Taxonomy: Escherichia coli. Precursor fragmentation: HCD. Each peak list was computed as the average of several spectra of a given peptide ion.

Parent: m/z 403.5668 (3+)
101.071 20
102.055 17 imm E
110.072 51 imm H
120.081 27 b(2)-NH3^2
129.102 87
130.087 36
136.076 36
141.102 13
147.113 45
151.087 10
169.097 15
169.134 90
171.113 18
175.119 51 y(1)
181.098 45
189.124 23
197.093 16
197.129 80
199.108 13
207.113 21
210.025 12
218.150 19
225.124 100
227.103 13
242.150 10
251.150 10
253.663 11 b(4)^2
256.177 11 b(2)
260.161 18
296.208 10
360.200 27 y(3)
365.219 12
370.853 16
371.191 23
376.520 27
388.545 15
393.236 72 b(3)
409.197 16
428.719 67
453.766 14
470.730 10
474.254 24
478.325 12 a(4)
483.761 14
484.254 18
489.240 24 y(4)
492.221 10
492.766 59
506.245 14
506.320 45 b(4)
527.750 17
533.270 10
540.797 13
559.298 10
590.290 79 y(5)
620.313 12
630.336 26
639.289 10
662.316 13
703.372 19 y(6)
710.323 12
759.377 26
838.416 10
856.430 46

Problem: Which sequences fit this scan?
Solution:
1) VRHILTENAR, probability 99%

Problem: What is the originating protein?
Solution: Galactokinase (galK, P0A6T3), residues 265 to 274.

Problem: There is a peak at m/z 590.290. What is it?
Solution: Ion y(5) is the peak at m/z 590.290: the last 5 residues (TENAR), charge 1+.

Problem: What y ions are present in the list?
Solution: y1, y3, y4, y5 and y6.

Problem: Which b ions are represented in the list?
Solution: b2, b3 and b4.